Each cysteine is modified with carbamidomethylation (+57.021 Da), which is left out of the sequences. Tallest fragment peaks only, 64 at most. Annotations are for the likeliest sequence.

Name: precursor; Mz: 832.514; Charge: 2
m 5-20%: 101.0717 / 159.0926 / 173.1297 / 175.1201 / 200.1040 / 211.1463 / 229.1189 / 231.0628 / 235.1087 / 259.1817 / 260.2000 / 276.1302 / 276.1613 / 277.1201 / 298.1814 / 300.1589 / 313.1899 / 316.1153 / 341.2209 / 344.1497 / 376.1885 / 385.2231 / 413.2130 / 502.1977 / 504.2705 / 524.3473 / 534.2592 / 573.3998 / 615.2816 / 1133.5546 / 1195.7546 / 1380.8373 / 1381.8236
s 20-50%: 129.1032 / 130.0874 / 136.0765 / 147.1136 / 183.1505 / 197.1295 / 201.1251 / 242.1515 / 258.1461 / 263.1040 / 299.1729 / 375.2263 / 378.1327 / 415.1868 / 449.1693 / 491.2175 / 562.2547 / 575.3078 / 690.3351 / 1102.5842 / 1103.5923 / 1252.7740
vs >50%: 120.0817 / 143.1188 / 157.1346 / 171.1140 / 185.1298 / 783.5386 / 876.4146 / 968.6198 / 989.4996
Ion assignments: [(101.07, "immonium Q"), (129.10, "y1-H2O"), (130.09, "y1-NH3"), (143.12, "a2"), (147.11, "y1"), (171.11, "b2"), (242.15, "int LGA"), (260.20, "y2"), (299.17, "int IGQ"), (341.22, "b4"), (524.35, "int PLSLL"), (573.40, "y5"), (783.54, "y7"), (968.62, "y9"), (1195.75, "y12"), (1252.77, "y13"), (1380.84, "y15")]
Rank 1: AVLGAGGGIGQPLSLLLK
Probability correct: 99%
Mods: none | Elemental formula: C76H134N20O21 | Matched intensity: 31% | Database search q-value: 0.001 | Specificity: one end was not made by the enzyme

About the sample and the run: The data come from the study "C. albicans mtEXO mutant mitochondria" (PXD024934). Sampled organism(s): Candida albicans. Experimental condition: material: isolated mitochondria; extract: FASP trypsin digest. Protein cleavage by trypsin. The instrument in this experiment was LTQ Orbitrap Elite; ions were fragmented by HCD.